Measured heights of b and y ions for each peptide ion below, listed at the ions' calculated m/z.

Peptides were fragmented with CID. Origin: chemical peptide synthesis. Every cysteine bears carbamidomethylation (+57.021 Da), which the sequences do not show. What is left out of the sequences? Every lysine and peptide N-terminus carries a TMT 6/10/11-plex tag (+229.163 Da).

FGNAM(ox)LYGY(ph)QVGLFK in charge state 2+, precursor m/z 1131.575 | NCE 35
<pre>
376.276	5 y1
377.239	1 b1
523.344	3 y2
548.303	3 b3
619.340	2 b4
636.428	1 y3
693.450	4 y4
766.376	2 b5
792.518	2 y5
879.460	2 b6
920.577	2 y6
943.460	4 y14 2+
1042.523	5 b7
1099.544	100 b8
1163.606	1 y7
1220.628	4 y8
1383.691	3 y9
1496.775	2 y10
1569.701	2 b11
1739.807	1 b13
1886.875	2 b14
</pre>

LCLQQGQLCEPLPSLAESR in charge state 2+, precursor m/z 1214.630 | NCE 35
<pre>
343.254	1 b1
391.194	2 y3
462.231	6 y4
503.285	16 b2
575.315	5 y5
616.369	14 b3
662.347	3 y6
744.428	31 b4
759.400	69 y7
872.486	32 y8
929.508	10 b6
969.536	100 y9
1057.566	35 b7
1098.579	23 y10
1170.650	33 b8
1258.610	25 y11
1330.681	22 b9
1371.694	26 y12
1459.724	68 b10
1499.752	6 y13
1556.774	55 y14
1669.860	60 b12
1684.832	18 y15
1812.891	12 y16
1853.945	3 b14
1925.975	7 y17
1967.029	6 b15
</pre>

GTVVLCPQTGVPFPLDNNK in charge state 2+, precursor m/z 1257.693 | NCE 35
<pre>
376.276	2 y1
388.239	4 b2
487.308	15 b3
490.319	2 y2
586.376	30 b4
604.362	22 y3
699.460	27 b5
719.389	6 y4
832.473	4 y5
859.491	45 b6
929.525	36 y6
1076.594	3 y7
1084.602	8 b8
1173.646	100 y8
1185.650	10 b9
1242.671	6 b10
1272.715	3 y9
1329.736	14 y10
1341.740	53 b11
1430.784	9 y11
1558.843	2 y12
1585.861	11 b13
1655.895	43 y13
1795.998	1 b15
1815.926	12 y14
1911.025	8 b16
1929.010	7 y15
</pre>

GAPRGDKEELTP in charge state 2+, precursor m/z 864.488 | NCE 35
<pre>
287.192	1 b1
330.202	3 y3
358.229	4 b2
570.848	6 b7 2+
611.383	5 b4
635.369	36 b8 2+
637.351	1 y9 2+
668.404	2 b5
685.878	27 y10 2+
699.891	100 b9 2+
721.396	4 y11 2+
756.433	93 b10 2+
783.431	77 b6
806.957	98 b11 2+
945.545	43 y6
1117.594	4 y8
1269.732	1 b8
1370.748	3 y10
1398.774	2 b9
1441.785	2 y11
1511.858	2 b10
</pre>

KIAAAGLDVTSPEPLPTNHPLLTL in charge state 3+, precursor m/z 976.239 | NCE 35
<pre>
350.760	1 b2 2+
386.278	4 b3 2+
421.797	2 b4 2+
457.315	3 b5 2+
485.826	4 b6 2+
542.368	4 b7 2+
556.370	4 y5
587.428	3 b1
599.882	100 b8 2+
608.358	2 y11 2+
649.416	25 b9 2+
672.880	1 y12 2+
693.429	1 y6
699.940	23 b10 2+
700.512	17 b2
721.406	14 y13 2+
743.456	41 b11 2+
764.922	3 y14 2+
771.549	3 b3
791.982	2 b12 2+
807.472	2 y7
815.446	2 y15 2+
842.586	6 b4
856.503	23 b13 2+
905.030	2 b14 2+
908.520	1 y8
913.624	5 b5
961.572	2 b15 2+
1005.573	24 y9
1007.546	3 y19 2+
1043.065	1 y20 2+
1083.729	4 b7
1117.643	3 b18 2+
1118.657	2 y10
1186.173	5 b19 2+
1198.756	9 b8
1215.710	24 y11
1234.699	2 b20 2+
1291.241	1 b21 2+
1297.824	10 b9
1344.752	2 y12
1347.783	3 b22 2+
1398.872	8 b10
1441.805	37 y13
1485.904	9 b11
1528.837	9 y14
1629.885	6 y15
1712.000	2 b13
1728.953	2 y16
</pre>

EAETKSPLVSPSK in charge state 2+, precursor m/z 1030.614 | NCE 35
<pre>
359.213	6 b1
376.276	20 y1
430.250	4 b2
463.308	7 y2
552.819	3 b6 2+
559.292	17 b3
560.361	71 y3
601.345	1 b7 2+
647.393	100 y4
657.887	14 b8 2+
660.340	6 b4
700.948	7 y9 2+
707.421	10 b9 2+
746.461	26 y5
750.937	39 b10 2+
799.464	2 b11 2+
815.993	8 y11 2+
842.980	7 b12 2+
851.511	65 y12 2+
859.545	7 y6
956.598	72 y7
1017.598	22 b5
1043.630	22 y8
1104.630	48 b6
1201.683	1 b7
1314.767	32 b8
1400.888	7 y9
1413.835	84 b9
1500.867	41 b10
1501.935	29 y10
1630.978	3 y11
1684.952	6 b12
1702.015	6 y12
</pre>

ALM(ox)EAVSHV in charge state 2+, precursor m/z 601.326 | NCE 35
<pre>
255.145	16 y2
342.177	27 y3
414.291	3 b2
441.246	8 y4
512.283	14 y5
542.787	100 b8 2+
561.327	11 b3
690.369	14 b4
761.406	14 b5
860.475	78 b6
901.445	3 y8
947.507	49 b7
</pre>

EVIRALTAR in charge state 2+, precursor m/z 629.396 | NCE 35
<pre>
230.648	33 y4 2+
246.156	6 y2
266.166	3 y5 2+
344.217	3 y6 2+
347.204	7 y3
359.213	43 b1
364.237	6 b4 2+
399.755	6 b5 2+
400.759	8 y7 2+
450.293	85 y8 2+
456.297	12 b6 2+
458.281	26 b2
460.288	12 y4
506.821	19 b7 2+
531.325	46 y5
542.340	71 b8 2+
571.365	31 b3
687.426	10 y6
727.466	32 b4
798.503	10 b5
800.510	8 y7
899.578	31 y8
911.588	7 b6
1012.635	11 b7
1083.672	100 b8
</pre>

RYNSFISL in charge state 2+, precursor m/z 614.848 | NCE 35
<pre>
219.134	10 y2
332.218	6 y3
375.708	10 b4 2+
386.271	3 b1
449.243	74 b5 2+
505.785	87 b6 2+
549.335	100 b2
663.378	3 b3
750.410	4 b4
843.425	1 y7
897.478	28 b5
1010.562	29 b6
1097.594	4 b7
</pre>

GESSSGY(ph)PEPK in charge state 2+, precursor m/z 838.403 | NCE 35
<pre>
287.192	2 b1
376.276	7 y1
416.234	15 b2
473.328	100 y2
503.266	12 b3
590.298	13 b4
602.371	2 y3
677.330	13 b5
695.310	1 y10 2+
699.424	48 y4
734.352	10 b6
942.453	5 y5
977.381	46 b7
999.475	13 y6
1086.507	10 y7
1173.539	5 y8
1203.477	55 b9
1260.571	8 y9
1300.530	3 b10
</pre>